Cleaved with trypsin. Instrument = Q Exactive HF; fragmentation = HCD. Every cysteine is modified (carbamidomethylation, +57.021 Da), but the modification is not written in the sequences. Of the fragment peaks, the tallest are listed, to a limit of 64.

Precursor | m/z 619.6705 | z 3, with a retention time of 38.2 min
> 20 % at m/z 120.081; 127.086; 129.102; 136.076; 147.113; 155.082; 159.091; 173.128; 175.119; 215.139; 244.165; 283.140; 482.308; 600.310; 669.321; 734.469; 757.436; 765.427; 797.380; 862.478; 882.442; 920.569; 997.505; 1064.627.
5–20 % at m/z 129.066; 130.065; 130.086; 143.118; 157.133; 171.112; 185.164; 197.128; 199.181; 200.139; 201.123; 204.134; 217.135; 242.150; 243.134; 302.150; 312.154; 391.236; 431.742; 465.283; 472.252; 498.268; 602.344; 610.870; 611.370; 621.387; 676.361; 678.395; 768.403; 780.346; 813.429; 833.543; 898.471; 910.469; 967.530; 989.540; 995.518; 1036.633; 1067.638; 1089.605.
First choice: RTDVQPANLPSYLLNR
Estimated confidence: 0.99
Alternative assignments: none close
Elemental formula: C81H133N25O25 | Share of listed intensity explained: 33% | Bonds covered: 8 of 15 | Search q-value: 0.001
Explained peaks: 136.08 imm(Y) | 175.12 y1 | 283.14 int. PAN | 431.74 y7^2+ | 472.25 b4 | 498.27 b9^2+ | 600.31 b5 | 678.40 y5 | 765.43 y6 | 768.40 b7 | 862.48 y7 | 882.44 b8 | 967.53 a9 | 995.52 b9 | 1089.61 y9